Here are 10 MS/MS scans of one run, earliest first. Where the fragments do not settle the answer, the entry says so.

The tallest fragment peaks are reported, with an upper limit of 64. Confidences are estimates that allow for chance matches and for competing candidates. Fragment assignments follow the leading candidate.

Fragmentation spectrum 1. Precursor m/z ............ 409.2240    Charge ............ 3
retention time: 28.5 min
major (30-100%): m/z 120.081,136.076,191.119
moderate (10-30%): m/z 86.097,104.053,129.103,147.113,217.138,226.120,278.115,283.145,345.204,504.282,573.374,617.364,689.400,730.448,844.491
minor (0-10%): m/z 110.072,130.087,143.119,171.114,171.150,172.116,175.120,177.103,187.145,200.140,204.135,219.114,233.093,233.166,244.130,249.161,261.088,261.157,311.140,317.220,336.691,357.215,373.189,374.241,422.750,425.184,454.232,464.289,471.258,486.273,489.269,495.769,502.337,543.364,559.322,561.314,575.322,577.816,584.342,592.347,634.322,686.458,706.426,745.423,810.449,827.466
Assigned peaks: 147.113 is y1 +K; 261.157 is y2 +N; 374.241 is y3 +L; 489.269 is y4 +D; 617.364 is y5 +K; 730.448 is y6 +I; 844.491 is y7 +N; 422.750 is y7²⁺; 504.282 is y8²⁺ +Y; 577.816 is y9²⁺ +F; 219.114 is b2 +AF; 129.103 is y1-H2O; 130.087 is y1-NH3; 244.130 is y2-NH3; 357.215 is y3-NH3; 471.258 is y4-H2O; 827.466 is y7-NH3; 495.769 is y8-NH3²⁺; 191.119 is a2; 278.115 is int YN; 283.145 is int FY-CO; 311.140 is int FY; 425.184 is int FYN; 86.097 is imm(L/I); 120.081 is imm(F); 136.076 is imm(Y)
Interpretation: AFYNIKDLNK
Match confidence: 0.99
Other possibilities: -
Calculated monoisotopic mass: 1224.6503 Da
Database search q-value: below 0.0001

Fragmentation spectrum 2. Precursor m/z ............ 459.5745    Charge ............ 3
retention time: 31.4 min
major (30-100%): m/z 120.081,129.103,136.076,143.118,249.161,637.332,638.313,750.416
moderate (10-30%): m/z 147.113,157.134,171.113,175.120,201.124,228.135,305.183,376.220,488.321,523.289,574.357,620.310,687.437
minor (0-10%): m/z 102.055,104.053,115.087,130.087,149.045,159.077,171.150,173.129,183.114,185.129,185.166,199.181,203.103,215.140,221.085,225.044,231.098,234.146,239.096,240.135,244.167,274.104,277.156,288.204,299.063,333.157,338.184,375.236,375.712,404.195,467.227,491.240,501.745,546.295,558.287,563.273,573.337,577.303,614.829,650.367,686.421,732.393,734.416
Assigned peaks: 147.113 is y1 +K; 574.357 is y5; 687.437 is y6 +I; 546.295 is y10²⁺; 129.103 is y1-H2O; 130.087 is y1-NH3; 102.055 is a1; 159.077 is a2; 104.053 is imm(M)
Interpretation: EGVSDAMIADKIK
Match confidence: 0.90
Other possibilities: -
Calculated monoisotopic mass: 1375.7017 Da
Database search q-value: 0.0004

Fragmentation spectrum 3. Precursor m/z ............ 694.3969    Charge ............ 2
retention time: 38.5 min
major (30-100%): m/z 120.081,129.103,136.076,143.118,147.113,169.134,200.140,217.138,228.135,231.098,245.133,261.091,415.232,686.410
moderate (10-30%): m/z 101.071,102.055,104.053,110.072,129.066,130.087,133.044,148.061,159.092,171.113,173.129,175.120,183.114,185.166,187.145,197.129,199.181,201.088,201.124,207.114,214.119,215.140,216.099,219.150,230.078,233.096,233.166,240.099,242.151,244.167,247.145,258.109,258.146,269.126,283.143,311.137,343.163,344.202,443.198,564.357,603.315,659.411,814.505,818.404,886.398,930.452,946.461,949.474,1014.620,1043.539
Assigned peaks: 147.113 is y1 +K; 686.410 is y6; 814.505 is y7 +K; 1014.620 is y9 +SI; 564.357 is y10²⁺ +I; 261.091 is b2 +ME; 129.103 is y1-H2O; 130.087 is y1-NH3; 258.146 is y2-H2O; 443.198 is b4-H2O; 233.096 is a2; 102.055 is imm(E); 104.053 is imm(M)
Interpretation: MEISIKPIVTEK
Match confidence: 0.90
Other possibilities: -
Calculated monoisotopic mass: 1386.7792 Da
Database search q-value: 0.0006
Likely interfering peptide: LMVIEEASVPGNK, 2+, precursor 693.87. Ions: 245.133 is b2; 344.202 is b3; 415.232 is y4; 930.452 is y9; 1043.539 is y10

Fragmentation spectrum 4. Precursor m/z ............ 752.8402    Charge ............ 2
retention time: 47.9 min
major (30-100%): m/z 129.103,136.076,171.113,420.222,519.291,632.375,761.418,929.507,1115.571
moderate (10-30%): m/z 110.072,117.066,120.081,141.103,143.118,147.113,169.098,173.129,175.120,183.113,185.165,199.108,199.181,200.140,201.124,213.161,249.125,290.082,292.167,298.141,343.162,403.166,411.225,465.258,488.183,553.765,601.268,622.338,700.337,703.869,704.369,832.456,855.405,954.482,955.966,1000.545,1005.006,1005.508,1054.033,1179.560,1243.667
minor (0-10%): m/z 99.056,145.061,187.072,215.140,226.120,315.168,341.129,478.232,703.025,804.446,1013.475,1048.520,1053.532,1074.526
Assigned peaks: 175.120 is y1 +R; 855.405 is y7; 1013.475 is y9 +SA; 249.125 is a2; 120.081 is imm(F); 136.076 is imm(Y)
Interpretation: EFGGTSASIMDYAR
Match confidence: 0.60
Other possibilities: -

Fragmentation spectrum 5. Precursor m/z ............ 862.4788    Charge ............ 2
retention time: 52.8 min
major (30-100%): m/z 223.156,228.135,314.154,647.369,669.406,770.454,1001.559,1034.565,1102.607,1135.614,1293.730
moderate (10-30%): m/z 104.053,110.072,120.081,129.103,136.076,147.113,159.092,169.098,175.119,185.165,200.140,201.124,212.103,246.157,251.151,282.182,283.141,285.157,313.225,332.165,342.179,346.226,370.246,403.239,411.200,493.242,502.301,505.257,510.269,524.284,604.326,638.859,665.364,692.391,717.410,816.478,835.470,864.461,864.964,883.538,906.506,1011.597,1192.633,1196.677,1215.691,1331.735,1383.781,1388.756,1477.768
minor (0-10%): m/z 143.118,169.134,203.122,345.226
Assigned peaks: 175.119 is y1 +R; 246.157 is y2 +A; 345.226 is y3 +V; 669.406 is y6 +PNI; 770.454 is y7 +T; 883.538 is y8 +I; 1011.597 is y9 +Q; 1196.677 is y11 +GQ; 1293.730 is y12 +P; 647.369 is y12²⁺; 201.124 is b2 +LS; 332.165 is b3 +M; 638.859 is y12-NH3²⁺; 314.154 is b3-H2O; 283.141 is int PGQ; 411.200 is int PGQQ; 524.284 is int PGQQI; 104.053 is imm(M)
Interpretation: LSMVPGQQITPNIVAR
Match confidence: 0.99
Other possibilities: -
Calculated monoisotopic mass: 1722.9451 Da
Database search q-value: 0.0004
Likely interfering peptide: INNPALTGQVLVC[+57.0215]VAR, 2+, precursor 862.98. Ions: 228.135 is b2; 342.179 is b3; 505.257 is y4; 510.269 is b5; 604.326 is y5; 717.410 is y6; 816.478 is y7; 1001.559 is y9; 1102.607 is y10; 1215.691 is y11; 1383.781 is y13

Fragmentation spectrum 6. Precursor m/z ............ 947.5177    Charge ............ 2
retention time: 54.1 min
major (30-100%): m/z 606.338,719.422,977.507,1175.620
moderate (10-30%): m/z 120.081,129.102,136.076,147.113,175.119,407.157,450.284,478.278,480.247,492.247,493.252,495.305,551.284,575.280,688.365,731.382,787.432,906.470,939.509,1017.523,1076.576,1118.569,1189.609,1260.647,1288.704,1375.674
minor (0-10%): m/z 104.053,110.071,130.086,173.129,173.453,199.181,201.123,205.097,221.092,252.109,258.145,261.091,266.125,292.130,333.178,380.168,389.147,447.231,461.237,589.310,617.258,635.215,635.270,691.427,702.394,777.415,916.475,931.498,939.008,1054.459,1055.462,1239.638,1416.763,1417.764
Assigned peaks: 175.119 is y1 +R; 447.231 is y4 +GQS; 731.382 is y8; 931.498 is y10 +SI; 1175.620 is y12 +PF; 1288.704 is y13 +L; 1416.763 is y14 +Q; 777.415 is y15²⁺ +H; 478.278 is b4; 606.338 is b5 +Q; 719.422 is b6 +L; 589.310 is b5-NH3; 702.394 is b6-NH3; 199.181 is a2; 450.284 is a4; 691.427 is a6; 939.008 is prec-NH3²⁺; 258.145 is int SIG; 380.168 is int NHQ; 493.252 is int LNHQ; 110.071 is imm(H); 120.081 is imm(F); 939.509 is prec-NH3²⁺+i; 1417.764 is y14+i
Interpretation: LLNHQLPFSIGGGIGQSR
Match confidence: 0.90
Other possibilities: -
Calculated monoisotopic mass: 1893.0221 Da
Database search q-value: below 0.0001
Likely interfering peptide: FGSDLDAATTEVLNQGEK, 2+, precursor 947.95. Ions: 147.113 is y1; 205.097 is b2; 292.130 is b3; 333.178 is y3; 407.157 is b4; 461.237 is y4; 575.280 is y5; 635.270 is b6; 688.365 is y6; 787.432 is y7; 916.475 is y8; 1017.523 is y9; 1118.569 is y10; 1189.609 is y11; 1260.647 is y12; 1375.674 is y13

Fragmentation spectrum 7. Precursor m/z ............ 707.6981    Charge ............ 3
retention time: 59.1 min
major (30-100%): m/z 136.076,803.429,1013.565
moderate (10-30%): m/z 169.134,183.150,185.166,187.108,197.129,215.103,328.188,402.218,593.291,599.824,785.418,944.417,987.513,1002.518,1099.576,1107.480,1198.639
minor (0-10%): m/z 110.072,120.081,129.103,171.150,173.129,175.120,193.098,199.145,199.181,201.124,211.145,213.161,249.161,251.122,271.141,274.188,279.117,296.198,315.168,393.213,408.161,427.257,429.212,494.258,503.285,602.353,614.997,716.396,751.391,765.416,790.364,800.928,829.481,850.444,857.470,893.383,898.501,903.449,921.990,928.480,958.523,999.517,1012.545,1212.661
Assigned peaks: 175.120 is y1 +R; 850.444 is y7; 987.513 is y8 +H; 494.258 is y8²⁺; 751.391 is y13²⁺; 800.928 is y14²⁺ +V; 857.470 is y15²⁺ +I; 921.990 is y16²⁺ +E; 614.997 is y16³⁺; 279.117 is b2 +FM; 408.161 is b3 +E; 251.122 is a2; 110.072 is imm(H); 120.081 is imm(F); 136.076 is imm(Y)
Interpretation: FMEIVKDSLAHGENVYLR
Match confidence: 0.90
Other possibilities: -
Calculated monoisotopic mass: 2120.0725 Da
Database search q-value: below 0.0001

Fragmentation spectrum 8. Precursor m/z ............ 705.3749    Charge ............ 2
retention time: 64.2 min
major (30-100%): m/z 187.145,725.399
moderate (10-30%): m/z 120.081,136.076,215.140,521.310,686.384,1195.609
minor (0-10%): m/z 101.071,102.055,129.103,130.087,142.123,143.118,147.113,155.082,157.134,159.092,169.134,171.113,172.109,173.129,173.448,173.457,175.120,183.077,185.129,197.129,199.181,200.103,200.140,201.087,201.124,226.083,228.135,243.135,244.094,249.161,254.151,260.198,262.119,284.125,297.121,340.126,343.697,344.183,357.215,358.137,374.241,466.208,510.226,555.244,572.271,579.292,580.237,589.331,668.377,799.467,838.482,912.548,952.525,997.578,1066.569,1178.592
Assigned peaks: 147.113 is y1 +K; 260.198 is y2 +I; 374.241 is y3 +N; 521.310 is y4 +F; 668.377 is y5 +F; 725.399 is y6 +G; 838.482 is y7 +L; 952.525 is y8 +N; 1066.569 is y9 +N; 1195.609 is y10 +E; 215.140 is b2 +TI; 344.183 is b3 +E; 572.271 is b5 +NN; 129.103 is y1-H2O; 130.087 is y1-NH3; 357.215 is y3-NH3; 1178.592 is y10-NH3; 197.129 is b2-H2O; 555.244 is b5-NH3; 187.145 is a2; 143.118 is int LG-CO; 171.113 is int LG; 200.140 is int NL-CO; 226.083 is int EN-H2O; 228.135 is int NL; 243.135 is int IE; 244.094 is int EN; 262.119 is int FN; 340.126 is int ENN-H2O; 358.137 is int ENN; 466.208 is int GFFN; 102.055 is imm(E); 120.081 is imm(F)
Interpretation: TIENNLGFFNIK
Match confidence: 0.99
Other possibilities: -
Calculated monoisotopic mass: 1408.7351 Da
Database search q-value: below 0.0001

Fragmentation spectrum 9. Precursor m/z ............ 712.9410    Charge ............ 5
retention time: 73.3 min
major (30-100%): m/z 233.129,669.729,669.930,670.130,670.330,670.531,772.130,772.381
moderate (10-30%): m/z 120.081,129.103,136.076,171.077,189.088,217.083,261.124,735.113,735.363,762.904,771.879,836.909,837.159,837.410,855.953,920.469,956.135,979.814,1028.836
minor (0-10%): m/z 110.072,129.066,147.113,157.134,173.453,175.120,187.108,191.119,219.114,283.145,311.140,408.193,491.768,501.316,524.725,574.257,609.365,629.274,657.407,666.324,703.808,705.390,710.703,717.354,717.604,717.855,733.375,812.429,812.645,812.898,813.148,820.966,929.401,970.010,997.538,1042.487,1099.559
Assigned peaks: 175.120 is y1 +R; 501.316 is y4 +NLV; 657.407 is y6 +GV; 491.768 is y9²⁺ +MGH; 705.390 is y13²⁺; 762.904 is y14²⁺ +D; 855.953 is y16²⁺ +SV; 920.469 is y17²⁺ +E; 970.010 is y18²⁺ +V; 1099.559 is y20²⁺ +MQ; 733.375 is y20³⁺; 956.135 is y26³⁺; 979.814 is y27³⁺ +A; 1028.836 is y28³⁺ +F; 669.729 is y30⁵⁺ +PY; 217.083 is b2 +TD; 189.088 is a2; 408.193 is int PYF; 110.072 is imm(H); 120.081 is imm(F); 136.076 is imm(Y); 669.930 is y30⁵⁺+i; 670.130 is y30⁵⁺+2i; 670.330 is y30⁵⁺+3i
Interpretation: TDPYFASDETHVMQVESVDALKDMGHGVNLVR
Match confidence: 0.90
Other possibilities: -
Calculated monoisotopic mass: 3559.6712 Da
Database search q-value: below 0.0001

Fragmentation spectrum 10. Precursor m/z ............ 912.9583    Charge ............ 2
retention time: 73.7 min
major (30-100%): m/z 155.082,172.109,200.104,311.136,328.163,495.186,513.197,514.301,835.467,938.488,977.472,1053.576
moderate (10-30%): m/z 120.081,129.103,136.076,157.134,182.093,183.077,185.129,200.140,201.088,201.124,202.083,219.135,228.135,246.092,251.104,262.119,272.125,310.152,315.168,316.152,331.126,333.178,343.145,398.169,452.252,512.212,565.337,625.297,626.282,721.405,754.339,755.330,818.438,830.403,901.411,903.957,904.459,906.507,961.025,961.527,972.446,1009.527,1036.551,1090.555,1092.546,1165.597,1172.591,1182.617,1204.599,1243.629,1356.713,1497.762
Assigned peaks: 219.135 is y2 +SL; 333.178 is y3 +N; 835.467 is y7; 906.507 is y8 +A; 1053.576 is y9 +F; 1182.617 is y10 +E; 1497.762 is y13 +SDL; 200.104 is b2 +QA; 328.163 is b3 +Q; 201.124 is y2-H2O; 315.168 is y3-H2O; 316.152 is y3-NH3; 818.438 is y7-NH3; 1036.551 is y9-NH3; 1165.597 is y10-NH3; 182.093 is b2-H2O; 183.077 is b2-NH3; 310.152 is b3-H2O; 311.136 is b3-NH3; 398.169 is b4-NH3; 512.212 is b5-H2O; 513.197 is b5-NH3; 625.297 is b6-H2O; 626.282 is b6-NH3; 754.339 is b7-H2O; 755.330 is b7-NH3; 901.411 is b8-H2O; 972.446 is b9-H2O; 172.109 is a2; 903.957 is prec-H2O²⁺; 200.140 is int AK; 202.083 is int NS; 228.135 is int NL; 262.119 is int FN; 331.126 is int QSD; 120.081 is imm(F); 904.459 is prec-H2O²⁺+i
Interpretation: QAQSDLEFAKFNLNSL
Match confidence: 0.99
Other possibilities: -
Calculated monoisotopic mass: 1823.9054 Da
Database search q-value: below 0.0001

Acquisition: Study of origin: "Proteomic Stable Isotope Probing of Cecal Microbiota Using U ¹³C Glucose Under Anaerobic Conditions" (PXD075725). Proteomic stable isotope probing was used to identify active members of mouse cecal microbiota that assimilate carbon from glucose. Cecal microbiota were incubated anaerobically in deoxygenated M9 medium with 100% U-13C glucose, and proteins were analysed by metaproteomics to measure 13C incorporation. The sample: organism: mouse cecal microbiota; treatment: 100% U-13C glucose labelling; medium: deoxygenated M9 medium with 0.3 g/L sodium thioglycolate; setting: anaerobic incubation. Digested with trypsin. Fragmentation by HCD; spectra measured on Orbitrap Fusion Lumos.